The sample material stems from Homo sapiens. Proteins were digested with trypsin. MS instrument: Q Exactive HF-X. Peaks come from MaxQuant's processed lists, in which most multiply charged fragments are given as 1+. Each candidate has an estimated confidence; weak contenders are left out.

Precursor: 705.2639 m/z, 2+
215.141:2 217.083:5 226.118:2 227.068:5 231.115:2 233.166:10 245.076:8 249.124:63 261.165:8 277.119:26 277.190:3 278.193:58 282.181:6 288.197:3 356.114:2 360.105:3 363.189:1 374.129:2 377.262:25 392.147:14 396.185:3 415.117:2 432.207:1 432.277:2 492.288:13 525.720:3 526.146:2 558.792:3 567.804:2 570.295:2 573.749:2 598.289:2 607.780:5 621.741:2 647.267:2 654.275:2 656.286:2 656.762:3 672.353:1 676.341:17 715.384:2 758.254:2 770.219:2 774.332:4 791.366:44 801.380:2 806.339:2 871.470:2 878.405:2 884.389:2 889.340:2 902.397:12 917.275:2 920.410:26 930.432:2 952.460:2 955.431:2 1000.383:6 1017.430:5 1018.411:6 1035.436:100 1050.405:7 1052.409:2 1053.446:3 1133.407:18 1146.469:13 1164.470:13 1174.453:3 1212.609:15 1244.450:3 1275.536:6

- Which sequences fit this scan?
  FEDEDS(ph)DDVPR(+6), 0.99

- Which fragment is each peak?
    217.083 int ED-CO
  227.068 int ED-H2O
  245.076 int ED
  249.124 a2
  261.165 y2-NH3
  277.119 b2
  278.193 y2
  360.105 int DED
  377.262 y3
  392.147 b3
  396.185 y7-H3PO4 2+
  492.288 y4
  676.341 y6-H3PO4
  791.366 y7-H3PO4
  889.340 y7
  920.410 y8-H3PO4
  1000.383 y8-H2O
  1035.436 y9-H3PO4
  1133.407 y9
  1164.470 y10-H3PO4
  1244.450 y10-H2O

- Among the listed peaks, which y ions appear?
  y2, y3, y4, y7 and y9.

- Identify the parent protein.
  RNA-binding protein 25 (RBM25, P49756), residues 698 to 708.

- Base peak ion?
  It is y9-H3PO4 at m/z 1035.436: the last 9 residues (DEDSDDVPR), charge 1+ after loss of phosphoric acid.